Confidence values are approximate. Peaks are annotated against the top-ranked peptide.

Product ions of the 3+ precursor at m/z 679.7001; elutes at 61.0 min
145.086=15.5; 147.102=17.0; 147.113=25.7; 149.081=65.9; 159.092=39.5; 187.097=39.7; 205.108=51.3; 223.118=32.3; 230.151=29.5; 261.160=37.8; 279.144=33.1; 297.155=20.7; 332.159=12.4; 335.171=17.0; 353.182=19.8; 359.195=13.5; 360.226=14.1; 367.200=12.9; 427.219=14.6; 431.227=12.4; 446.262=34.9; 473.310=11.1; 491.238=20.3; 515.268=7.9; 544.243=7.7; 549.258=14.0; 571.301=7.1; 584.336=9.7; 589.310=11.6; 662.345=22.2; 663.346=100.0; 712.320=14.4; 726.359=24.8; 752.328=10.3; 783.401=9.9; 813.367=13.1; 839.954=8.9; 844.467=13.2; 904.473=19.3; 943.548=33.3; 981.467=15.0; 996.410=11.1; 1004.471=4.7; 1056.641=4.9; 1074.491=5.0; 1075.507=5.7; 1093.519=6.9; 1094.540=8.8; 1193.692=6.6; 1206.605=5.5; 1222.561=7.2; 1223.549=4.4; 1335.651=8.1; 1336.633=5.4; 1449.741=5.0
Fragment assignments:
ion	m/z
y1	147.113
y2	261.160
y3	360.226
y4	473.310
y7	844.467
y8	943.548
y9	1056.641
y10	1193.692
y13++	783.401
y14++	839.954
y15++	904.473
b2	230.151
b3	359.195
b8	981.467
b8++	491.238
b9	1094.540
b12++	726.359
Top hit: TKELNEEHIVEEILVNK
Est. probability: 99%
Bonds covered: 12 of 16
From protein: Heat shock protein 90, putative (PF3D7_1118200, Q8III6)
Position in protein: 438-454
Organism: Plasmodium falciparum
Neutral mass: 2036.078 Da
Residues whose order the peaks leave open: T1-K2, N5-E7

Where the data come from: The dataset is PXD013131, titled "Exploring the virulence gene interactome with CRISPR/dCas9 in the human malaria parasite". The sample is from Plasmodium falciparum 3D7. Experimental condition: strain: 3D7. Digestion protease: trypsin. Instrument: Q Exactive HF-X, HCD.